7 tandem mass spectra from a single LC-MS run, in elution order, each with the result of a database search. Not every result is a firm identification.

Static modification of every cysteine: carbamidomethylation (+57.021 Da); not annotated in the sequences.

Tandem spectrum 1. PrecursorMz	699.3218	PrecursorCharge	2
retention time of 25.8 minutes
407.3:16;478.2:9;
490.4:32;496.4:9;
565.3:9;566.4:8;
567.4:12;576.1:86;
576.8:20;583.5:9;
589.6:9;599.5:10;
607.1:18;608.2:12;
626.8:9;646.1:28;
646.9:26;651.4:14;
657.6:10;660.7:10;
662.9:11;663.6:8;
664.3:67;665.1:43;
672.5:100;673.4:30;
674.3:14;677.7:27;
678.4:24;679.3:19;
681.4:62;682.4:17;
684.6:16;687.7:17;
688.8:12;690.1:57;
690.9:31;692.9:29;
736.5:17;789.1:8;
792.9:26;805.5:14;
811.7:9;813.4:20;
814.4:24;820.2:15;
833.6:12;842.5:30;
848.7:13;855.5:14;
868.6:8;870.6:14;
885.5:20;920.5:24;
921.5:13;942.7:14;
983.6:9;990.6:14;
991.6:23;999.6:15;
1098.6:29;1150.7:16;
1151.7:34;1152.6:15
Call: FVCAN(+0.98)DTVSLDR
ID confidence: secure
Other possibilities: nothing close
Bonds covered: 6 of 11
Protein: AraC family transcriptional regulator (B2M23_11905, A0AAC9W3L9)
Species: Eubacterium limosum
Residues whose order the peaks leave open: F1-V2, D6-T7, S9-R12
Fragment assignments: 1151.7 = y10, 490.4 = y4, 920.5 = y8, 991.6 = y9, 407.3 = b3, 1152.6 = y10 isotope, 805.5 = y7, 921.5 = y8 isotope, 478.2 = b4, 565.3 = a5, 496.4 = y9²⁺, 589.6 = y5

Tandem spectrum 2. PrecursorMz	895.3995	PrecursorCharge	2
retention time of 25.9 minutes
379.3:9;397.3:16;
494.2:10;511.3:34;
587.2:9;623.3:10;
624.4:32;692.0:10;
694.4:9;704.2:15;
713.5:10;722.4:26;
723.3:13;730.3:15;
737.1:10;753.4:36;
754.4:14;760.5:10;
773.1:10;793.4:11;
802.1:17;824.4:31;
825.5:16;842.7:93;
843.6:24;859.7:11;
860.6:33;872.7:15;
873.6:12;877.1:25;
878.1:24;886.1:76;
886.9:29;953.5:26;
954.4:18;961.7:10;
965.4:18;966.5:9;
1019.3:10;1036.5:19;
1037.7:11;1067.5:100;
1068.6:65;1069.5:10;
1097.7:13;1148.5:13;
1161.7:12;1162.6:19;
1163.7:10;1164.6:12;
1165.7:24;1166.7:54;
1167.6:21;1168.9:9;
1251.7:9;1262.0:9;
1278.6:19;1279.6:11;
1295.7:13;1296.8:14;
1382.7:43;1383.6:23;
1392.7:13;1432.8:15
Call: ADGYSEVNEAELNSYK as its M+1 isotope
ID confidence: secure
Other possibilities: nothing close
Bonds covered: 12 of 15
Residues whose order the peaks leave open: G3-Y4, S14-K16
Fragment assignments: 1067.5 = y9, 886.1 = p-H2O²⁺, 1068.6 = y9 isotope, 1166.7 = y10, 1382.7 = y12, 753.4 = y6, 511.3 = y4, 624.4 = y5, 824.4 = y7, 722.4 = b7, 953.5 = y8, 1165.7 = b11, 1383.6 = y12 isotope, 1167.6 = y10 isotope, 1278.6 = b12, 1036.5 = b10, 954.4 = y8 isotope, 965.4 = b9, 802.1 = y14²⁺, 397.3 = y3, 825.5 = y7 isotope, 754.4 = y6 isotope, 1295.7 = y11, 1148.5 = b11-NH3, 1392.7 = b13, 723.3 = b7 isotope, 859.7 = y15²⁺, 1037.7 = b10 isotope, 1279.6 = b12 isotope, 494.2 = b5, 692.0 = y12²⁺, 623.3 = b6, 694.4 = a7, 379.3 = a4 or y3-H2O, 966.5 = b9 isotope

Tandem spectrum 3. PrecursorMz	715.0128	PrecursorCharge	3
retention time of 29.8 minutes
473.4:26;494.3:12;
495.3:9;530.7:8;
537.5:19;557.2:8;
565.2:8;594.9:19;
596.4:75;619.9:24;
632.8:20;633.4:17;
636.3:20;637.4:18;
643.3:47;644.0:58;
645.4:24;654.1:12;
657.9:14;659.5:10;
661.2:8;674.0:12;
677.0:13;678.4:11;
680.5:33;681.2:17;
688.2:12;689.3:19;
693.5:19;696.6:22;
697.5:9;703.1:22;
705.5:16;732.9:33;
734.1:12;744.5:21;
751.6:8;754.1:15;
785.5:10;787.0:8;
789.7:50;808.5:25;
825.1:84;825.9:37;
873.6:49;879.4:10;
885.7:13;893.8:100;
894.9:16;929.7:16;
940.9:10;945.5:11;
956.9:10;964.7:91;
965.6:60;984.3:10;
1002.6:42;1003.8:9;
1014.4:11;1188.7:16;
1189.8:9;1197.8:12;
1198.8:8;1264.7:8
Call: TLAAHALSIFGDHGDVMACR as its M+1 isotope
ID confidence: secure
Other possibilities: nothing close
Bonds covered: 13 of 19
Protein: Pyruvate:ferredoxin oxidoreductase (nifJ, A0AAC9W427)
Species: Eubacterium limosum
Residues whose order the peaks leave open: T1-L2, F10-D12, V16-C19
Fragment assignments: 893.8 = y16²⁺, 964.7 = y18²⁺, 825.1 = y15²⁺, 596.4 = y16³⁺, 789.7 = y14²⁺, 643.3 = y18³⁺, 732.9 = y13²⁺, 473.4 = y8²⁺, 808.5 = y7, 619.9 = y17³⁺, 696.6 = b14²⁺, 632.8 = y11²⁺, 636.3 = y5, 689.3 = y12²⁺, 754.1 = b15²⁺, 1197.8 = b12, 494.3 = b5, 678.4 = b7, 945.5 = y8, 984.3 = b19²⁺, 565.2 = b6, 1198.8 = b12 isotope, 1264.7 = y11, 751.6 = y6

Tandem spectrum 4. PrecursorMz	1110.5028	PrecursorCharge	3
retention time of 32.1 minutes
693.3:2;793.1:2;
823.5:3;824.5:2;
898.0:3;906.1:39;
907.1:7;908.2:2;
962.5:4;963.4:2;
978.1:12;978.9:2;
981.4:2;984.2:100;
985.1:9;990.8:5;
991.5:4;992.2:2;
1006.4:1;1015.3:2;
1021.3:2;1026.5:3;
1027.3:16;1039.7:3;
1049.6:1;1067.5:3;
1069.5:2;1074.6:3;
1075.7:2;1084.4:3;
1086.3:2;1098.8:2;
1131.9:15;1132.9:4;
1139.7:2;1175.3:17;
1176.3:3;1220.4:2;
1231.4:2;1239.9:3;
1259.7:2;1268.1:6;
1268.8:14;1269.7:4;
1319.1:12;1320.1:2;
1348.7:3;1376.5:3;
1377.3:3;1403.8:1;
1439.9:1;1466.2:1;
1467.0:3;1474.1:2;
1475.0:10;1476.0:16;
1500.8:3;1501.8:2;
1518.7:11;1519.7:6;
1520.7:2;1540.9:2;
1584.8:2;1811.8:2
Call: SYEPTDTGESPLAGIPEWVNTTCPHCGGPAK as its M+1 isotope
ID confidence: probable
Other possibilities: nothing close
Bonds covered: 13 of 30
Protein: Leucine--tRNA ligase (leuS, A0ABT5UUW2)
Species: Eubacterium limosum
Residues whose order the peaks leave open: S1-E3, P4-T5, P11-L12, G14-I15, P16-E17, W18-T21, T22-C23, P24-K31
Fragment assignments: 984.2 = y28³⁺, 906.1 = y16²⁺, 1175.3 = y22²⁺, 1131.9 = y21²⁺, 978.1 = y28-H2O³⁺ or y28-NH3³⁺, 1319.1 = y25²⁺, 1518.7 = b15, 1475.0 = y28²⁺, 1519.7 = b15 isotope, 1268.1 = y24²⁺, 990.8 = y18²⁺, 1026.5 = y19²⁺, 1376.5 = y26²⁺, 1239.9 = y23²⁺, 1348.7 = b13, 1084.4 = y10, 1500.8 = b15-H2O, 823.5 = y8, 793.1 = y14²⁺, 1501.8 = b15-H2O isotope

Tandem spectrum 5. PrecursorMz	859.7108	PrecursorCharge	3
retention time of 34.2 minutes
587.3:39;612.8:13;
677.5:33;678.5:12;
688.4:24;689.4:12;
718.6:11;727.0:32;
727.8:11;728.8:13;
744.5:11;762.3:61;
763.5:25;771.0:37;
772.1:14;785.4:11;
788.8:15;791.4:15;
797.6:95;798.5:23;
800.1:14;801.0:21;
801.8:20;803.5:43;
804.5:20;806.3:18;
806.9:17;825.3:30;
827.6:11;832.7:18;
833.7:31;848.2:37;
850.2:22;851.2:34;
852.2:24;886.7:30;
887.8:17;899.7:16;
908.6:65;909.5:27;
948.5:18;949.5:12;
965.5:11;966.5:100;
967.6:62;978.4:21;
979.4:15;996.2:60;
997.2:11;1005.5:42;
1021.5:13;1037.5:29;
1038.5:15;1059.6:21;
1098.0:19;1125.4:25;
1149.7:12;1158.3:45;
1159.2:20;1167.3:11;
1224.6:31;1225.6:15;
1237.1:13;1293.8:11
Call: LMDTSDVTDFVN(+0.98)NSAYDTPDLDK
ID confidence: uncertain
Other possibilities: LMDTSDVTDFVNN(+0.98)SAYDTPDLDK [outside chance]
The peaks do not settle the modification site.
Fragment assignments for the first candidate: 966.5 = y8, 797.6 = b15-H2O²⁺, 908.6 = y16²⁺, 967.6 = y8 isotope, 762.3 = b7, 996.2 = b18²⁺, 803.5 = y7, 587.3 = y5, 771.0 = b14²⁺, 677.5 = y12²⁺, 727.0 = y13²⁺, 1224.6 = b11, 1037.5 = y9, 1125.4 = b10, 763.5 = b7 isotope, 688.4 = y6, 978.4 = b9, 804.5 = y7 isotope, 948.5 = y8-H2O, 806.3 = b15²⁺, 1225.6 = b11 isotope, 979.4 = b9 isotope, 1038.5 = y9 isotope, 612.8 = b11²⁺, 689.4 = y6 isotope, 949.5 = y8-H2O isotope, 1167.3 = y21²⁺, 785.4 = y7-H2O

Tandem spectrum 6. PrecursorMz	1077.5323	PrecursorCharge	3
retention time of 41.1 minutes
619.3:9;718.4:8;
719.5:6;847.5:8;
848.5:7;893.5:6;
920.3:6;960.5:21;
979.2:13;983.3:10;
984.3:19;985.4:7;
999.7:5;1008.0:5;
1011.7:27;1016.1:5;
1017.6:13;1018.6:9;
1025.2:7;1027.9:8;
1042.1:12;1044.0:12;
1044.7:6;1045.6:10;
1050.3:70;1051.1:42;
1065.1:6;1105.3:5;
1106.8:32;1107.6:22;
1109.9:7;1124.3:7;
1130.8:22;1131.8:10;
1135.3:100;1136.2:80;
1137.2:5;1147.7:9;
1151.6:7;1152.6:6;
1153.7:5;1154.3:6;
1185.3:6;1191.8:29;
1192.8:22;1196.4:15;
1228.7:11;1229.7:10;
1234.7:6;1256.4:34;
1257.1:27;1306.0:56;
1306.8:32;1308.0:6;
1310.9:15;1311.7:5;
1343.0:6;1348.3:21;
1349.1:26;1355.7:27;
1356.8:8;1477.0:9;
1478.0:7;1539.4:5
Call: YIDQVVELGIPYELNTMVLDMEDKGDTK as its M+2 isotope
ID confidence: favoured
Other possibilities: YIDQVVELGIPYELN(+0.98)TMVLDMEDKGDTK as its M+1 isotope [outside chance]
Either deamidation, or the instrument picked a heavier isotope.
Fragment assignments for the first candidate: 1135.3 = y20²⁺, 1050.3 = y18²⁺, 1306.0 = y23²⁺, 1256.4 = y22²⁺, 1106.8 = y19²⁺, 1191.8 = y21²⁺, 1130.8 = b10, 960.5 = b8, 1017.6 = b9, 1131.8 = b10 isotope, 619.3 = b5, 1477.0 = y26²⁺, 1018.6 = b9 isotope, 718.4 = b6, 847.5 = b7, 1151.6 = y10, 920.3 = y16²⁺

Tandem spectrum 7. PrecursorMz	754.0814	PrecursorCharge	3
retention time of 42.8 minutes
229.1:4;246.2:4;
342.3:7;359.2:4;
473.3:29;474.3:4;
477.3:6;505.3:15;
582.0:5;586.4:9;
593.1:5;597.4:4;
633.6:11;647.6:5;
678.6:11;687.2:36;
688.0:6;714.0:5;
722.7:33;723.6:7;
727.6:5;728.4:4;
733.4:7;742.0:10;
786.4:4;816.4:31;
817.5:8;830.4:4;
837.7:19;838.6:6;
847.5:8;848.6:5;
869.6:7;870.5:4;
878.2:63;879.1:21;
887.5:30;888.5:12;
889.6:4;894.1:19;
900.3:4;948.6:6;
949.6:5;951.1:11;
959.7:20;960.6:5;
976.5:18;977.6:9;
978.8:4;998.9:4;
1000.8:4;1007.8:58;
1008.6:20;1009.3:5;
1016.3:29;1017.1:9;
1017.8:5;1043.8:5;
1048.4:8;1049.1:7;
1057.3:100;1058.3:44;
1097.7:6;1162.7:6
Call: VELYPDVAPISVENFLNLVK as its M+1 isotope
ID confidence: secure
Other possibilities: nothing close
Bonds covered: 14 of 19
Protein: Peptidyl-prolyl cis-trans isomerase (B2M23_10255, A0AAC9QU10)
Species: Eubacterium limosum
Residues whose order the peaks leave open: V1-E2, P5-V7, P9-I10, S11-V12
Fragment assignments: 1057.3 = b19²⁺, 878.2 = y16²⁺, 1007.8 = b18²⁺, 687.2 = y12²⁺, 722.7 = y13²⁺, 816.4 = b7, 887.5 = b8, 1016.3 = y18²⁺, 473.3 = y4, 959.7 = y17²⁺, 894.1 = b16²⁺, 837.7 = b15²⁺, 976.5 = y8, 505.3 = b4, 888.5 = b8 isotope, 633.6 = b12-H2O²⁺, 951.1 = b17²⁺, 586.4 = y5, 977.6 = y8 isotope, 817.5 = b7 isotope, 847.5 = y7, 733.4 = y6, 477.3 = a4, 1097.7 = b10, 1162.7 = y10, 582.0 = y10²⁺, 848.6 = y7 isotope, 359.2 = y3, 229.1 = b2, 246.2 = y2, 474.3 = y4 isotope

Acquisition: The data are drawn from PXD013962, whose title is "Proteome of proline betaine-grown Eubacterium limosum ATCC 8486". Derived from Eubacterium limosum. The study asks which enzymes let the human gut acetogen Eubacterium limosum demethylate proline betaine to N-methyl proline. Cells grown on defined medium with proline betaine were profiled by proteomics, and the proteomes were compared with lactate-grown cells to find the proline betaine:tetrahydrofolate methyltransferase system. Anaerobic cultures harvested at OD600 0.45; cryogrinding, RIPA and urea/thiourea lysis, TCA precipitation, trypsin digestion; 2D LC (high-pH C18, 8 fractions, then low-pH C18) on Orbitrap Fusion with CID/ETD ion-trap MS2. The sample: strain: ATCC 8486; material: cells; medium: defined medium with 50 mM proline betaine; treatment: growth substrate proline betaine. The digesting enzyme was trypsin. The experiment used Orbitrap Fusion as its mass spectrometer. Fragments were measured at unit resolution, so match them within 0.5 m/z.